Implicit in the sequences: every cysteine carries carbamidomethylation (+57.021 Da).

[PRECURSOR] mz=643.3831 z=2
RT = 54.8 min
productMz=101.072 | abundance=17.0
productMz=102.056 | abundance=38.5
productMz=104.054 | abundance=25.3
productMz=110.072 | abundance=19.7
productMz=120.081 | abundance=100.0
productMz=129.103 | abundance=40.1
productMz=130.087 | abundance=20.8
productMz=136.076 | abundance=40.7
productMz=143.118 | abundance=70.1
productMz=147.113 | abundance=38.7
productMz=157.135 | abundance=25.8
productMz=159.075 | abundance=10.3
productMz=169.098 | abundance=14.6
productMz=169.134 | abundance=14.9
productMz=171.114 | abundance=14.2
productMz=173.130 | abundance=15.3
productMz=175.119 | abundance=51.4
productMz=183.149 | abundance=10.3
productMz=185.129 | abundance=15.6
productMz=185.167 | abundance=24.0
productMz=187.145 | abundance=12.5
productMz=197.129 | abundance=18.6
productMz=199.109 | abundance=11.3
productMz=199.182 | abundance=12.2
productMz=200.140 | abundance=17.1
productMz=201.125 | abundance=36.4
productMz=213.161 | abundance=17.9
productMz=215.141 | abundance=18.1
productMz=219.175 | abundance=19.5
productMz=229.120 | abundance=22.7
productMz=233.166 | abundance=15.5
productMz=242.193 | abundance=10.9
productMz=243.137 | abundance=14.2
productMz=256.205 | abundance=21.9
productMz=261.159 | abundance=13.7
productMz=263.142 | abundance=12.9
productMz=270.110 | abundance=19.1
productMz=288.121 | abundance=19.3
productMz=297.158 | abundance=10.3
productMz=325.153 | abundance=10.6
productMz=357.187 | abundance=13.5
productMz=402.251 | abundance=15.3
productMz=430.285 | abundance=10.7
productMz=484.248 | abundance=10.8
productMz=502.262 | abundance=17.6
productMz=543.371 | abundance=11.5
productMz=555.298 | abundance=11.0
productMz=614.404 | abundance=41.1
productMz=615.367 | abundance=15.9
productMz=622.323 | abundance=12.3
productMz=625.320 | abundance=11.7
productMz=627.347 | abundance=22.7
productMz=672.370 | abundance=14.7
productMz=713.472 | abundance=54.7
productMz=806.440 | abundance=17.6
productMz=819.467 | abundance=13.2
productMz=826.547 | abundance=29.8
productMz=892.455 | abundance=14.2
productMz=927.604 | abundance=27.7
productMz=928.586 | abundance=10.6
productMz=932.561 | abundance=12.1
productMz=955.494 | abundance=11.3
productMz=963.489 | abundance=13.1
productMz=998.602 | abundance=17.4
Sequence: ASEATLVALLAAR - 99%
PTMs: none
Intensity explained: 24%
Bonds covered: 9 of 12
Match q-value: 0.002
Taxon: Homo sapiens
Measured neutral mass: 1284.752 Da
Cleavage: one end was not made by the enzyme
Residues the ladder does not order: A1-S2, L10-A12
Ion assignments: Imm-E at 102.056, b2 at 159.075, y1 at 175.119, b3-H2O at 270.110, b3 at 288.121, y4 at 430.285, y5 at 543.371, y6 at 614.404, b7 at 672.370, y7 at 713.472, y8 at 826.547, y9 at 927.604

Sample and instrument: The sample was taken from Homo sapiens. Sample details: material: kidney biopsy, formalin-fixed paraffin-embedded; clinical group: focal segmental glomerulosclerosis (children). Digestion: trypsin. MS instrument: Q Exactive HF | fragmentation: HCD.